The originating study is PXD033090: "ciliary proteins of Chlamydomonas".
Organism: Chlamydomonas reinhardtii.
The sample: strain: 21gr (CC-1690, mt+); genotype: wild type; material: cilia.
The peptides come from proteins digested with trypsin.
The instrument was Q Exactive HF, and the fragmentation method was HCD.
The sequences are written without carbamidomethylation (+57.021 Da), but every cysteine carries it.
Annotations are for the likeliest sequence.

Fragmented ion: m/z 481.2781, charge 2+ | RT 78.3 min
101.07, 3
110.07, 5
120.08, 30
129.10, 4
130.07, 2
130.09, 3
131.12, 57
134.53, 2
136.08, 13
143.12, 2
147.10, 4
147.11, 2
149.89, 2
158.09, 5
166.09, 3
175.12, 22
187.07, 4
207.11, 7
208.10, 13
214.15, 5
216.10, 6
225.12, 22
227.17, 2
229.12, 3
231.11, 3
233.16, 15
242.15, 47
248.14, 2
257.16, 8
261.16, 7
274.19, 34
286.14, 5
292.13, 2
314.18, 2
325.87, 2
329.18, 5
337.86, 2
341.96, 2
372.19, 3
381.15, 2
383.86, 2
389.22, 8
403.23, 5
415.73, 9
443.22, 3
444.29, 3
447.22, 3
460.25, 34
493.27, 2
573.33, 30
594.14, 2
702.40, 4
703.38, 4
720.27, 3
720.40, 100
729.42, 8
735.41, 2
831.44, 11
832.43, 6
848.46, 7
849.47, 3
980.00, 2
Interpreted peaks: y1 +R at 175.12, y2 +V at 274.19, y3 +E at 403.23, y4 +G at 460.25, y5 +L at 573.33, y6 +F at 720.40, y7 +Q at 848.46, b2 +LQ at 242.15, b3 +F at 389.22, y1-NH3 at 158.09, y2-NH3 at 257.16, y4-NH3 at 443.22, y6-NH3 at 703.38, y7-NH3 at 831.44, y7-H2O²⁺ at 415.73, b2-NH3 at 225.12, b3-NH3 at 372.19, a2 at 214.15, int. GE at 187.07, int. EV at 229.12, int. FL-CO at 233.16, int. FL at 261.16, int. GEV at 286.14, int. FLGE at 447.22, imm. Q at 101.07, imm. F at 120.08
Hits:
1. LQFLGEVR, probability 0.99
Error: +2.5 ppm | Bond coverage: 7 of 7 | Species: Chlamydomonas reinhardtii | Precursor neutral mass: 960.542 Da | Residues the ladder does not order: none